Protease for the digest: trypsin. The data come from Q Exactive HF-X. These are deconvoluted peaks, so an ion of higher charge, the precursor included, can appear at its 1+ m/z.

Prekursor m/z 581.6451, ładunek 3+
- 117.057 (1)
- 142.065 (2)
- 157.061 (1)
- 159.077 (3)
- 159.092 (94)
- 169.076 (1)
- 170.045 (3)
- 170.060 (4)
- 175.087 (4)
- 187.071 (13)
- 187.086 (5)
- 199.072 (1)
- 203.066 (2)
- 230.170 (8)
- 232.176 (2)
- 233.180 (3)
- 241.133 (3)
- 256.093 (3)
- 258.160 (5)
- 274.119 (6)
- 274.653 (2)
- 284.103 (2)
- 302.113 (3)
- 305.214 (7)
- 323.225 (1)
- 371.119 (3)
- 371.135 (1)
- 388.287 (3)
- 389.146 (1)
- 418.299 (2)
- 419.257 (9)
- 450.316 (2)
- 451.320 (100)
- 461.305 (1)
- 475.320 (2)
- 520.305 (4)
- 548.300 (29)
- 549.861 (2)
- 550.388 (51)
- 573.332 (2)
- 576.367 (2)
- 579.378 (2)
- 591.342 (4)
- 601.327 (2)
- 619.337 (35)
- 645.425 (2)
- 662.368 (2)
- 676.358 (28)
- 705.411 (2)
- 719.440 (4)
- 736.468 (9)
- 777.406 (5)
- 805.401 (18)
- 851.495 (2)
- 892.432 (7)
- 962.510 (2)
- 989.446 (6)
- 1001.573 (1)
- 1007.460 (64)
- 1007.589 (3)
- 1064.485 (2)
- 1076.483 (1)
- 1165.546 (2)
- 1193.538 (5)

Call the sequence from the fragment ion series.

From precursor m/z 581.6451 and charge 3+, the neutral mass comes to 1741.913 Da.

Reading the y ions from the C-terminus, with water plus a proton (19.018) as the start:
y1 451.320: +432.302 = K(+304.21)
y2 550.388: +99.068 = V
y3 736.468: +186.080 = W
y4 851.495: +115.027 = D
Mass difference, last y ion to MH+: 891.43 = an open gap

b-ion ladder, read starting at the N-terminus, from a single proton (1.007):
b1 419.257: +418.250 = N with the terminal +304.21
b2 548.300: +129.043 = E
b3 619.337: +71.037 = A
b4 676.358: +57.021 = G
b5 805.401: +129.043 = E
b6 892.432: +87.031 = S
b7 1007.460: +115.028 = D
b8 1193.538: +186.078 = W
From the end of the b ladder to the whole peptide (MH+, less water): 531.37 = a gap consistent with K(+304.21) + V

The peptide assignment is (tmtpro)-NEAGESDWVK(tmtpro), for which the calculated mass is 1741.913 Da.

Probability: 99%
Ion assignments: 159.077 = internal-GE-CO; 159.092 = immonium W; 187.071 = internal-GE; 203.066 = internal-SD; 274.119 = internal-DW-CO; 302.113 = internal-DW; 305.214 = tag ion; 371.135 = internal-SDW-H2O; 389.146 = internal-SDW; 419.257 = b1; 451.320 = y1; 520.305 = a2; 548.300 = b2; 550.388 = y2; 591.342 = a3; 601.327 = b3-H2O; 619.337 = b3; 676.358 = b4; 719.440 = y3-NH3; 736.468 = y3; 777.406 = a5; 805.401 = b5; 851.495 = y4; 892.432 = b6; 989.446 = b7-H2O; 1007.460 = b7; 1165.546 = a8; 1193.538 = b8